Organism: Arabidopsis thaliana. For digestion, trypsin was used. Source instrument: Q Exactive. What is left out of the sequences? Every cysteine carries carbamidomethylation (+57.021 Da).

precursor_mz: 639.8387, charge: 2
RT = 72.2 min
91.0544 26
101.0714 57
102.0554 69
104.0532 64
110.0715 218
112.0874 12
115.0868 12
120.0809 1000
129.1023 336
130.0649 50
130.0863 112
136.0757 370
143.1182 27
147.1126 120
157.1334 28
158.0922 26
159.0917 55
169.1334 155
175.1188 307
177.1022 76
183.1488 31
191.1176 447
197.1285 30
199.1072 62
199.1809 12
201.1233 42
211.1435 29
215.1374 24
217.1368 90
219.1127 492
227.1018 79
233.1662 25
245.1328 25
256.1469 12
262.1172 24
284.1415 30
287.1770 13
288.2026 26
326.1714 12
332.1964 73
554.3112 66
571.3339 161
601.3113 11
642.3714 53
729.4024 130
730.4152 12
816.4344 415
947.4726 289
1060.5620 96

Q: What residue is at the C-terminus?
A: The residue is arginine (R).

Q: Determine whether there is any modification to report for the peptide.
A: Negative.

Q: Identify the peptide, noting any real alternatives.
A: AFLMSSAPWIR, probability 0.99

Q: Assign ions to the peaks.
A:
| m/z | ion |
|---|---|
| 120.08 | Imm-F |
| 219.11 | b2+ |
| 191.12 | a2+ |
| 816.43 | y7+ |
| 175.12 | y1+ |
| 947.47 | y8+ |
| 571.33 | y4+ |
| 729.40 | y6+ |
| 1060.56 | y9+ |
| 217.14 | int(LM-CO) |
| 332.20 | b3+ |
| 554.31 | y4-NH3+ |
| 104.05 | Imm-M |
| 159.09 | Imm-W |
| 642.37 | y5+ |
| 284.14 | int(PW) |
| 158.09 | y1-NH3+ |
| 288.20 | y2+ |
| 245.13 | int(LM) |
| 112.09 | Imm-R-NH3 |

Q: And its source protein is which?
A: Nucleobase-ascorbate transporter 3 (NAT3, Q8GZD4), residues 279 to 289; the same sequence is also encoded elsewhere (other genes: 3).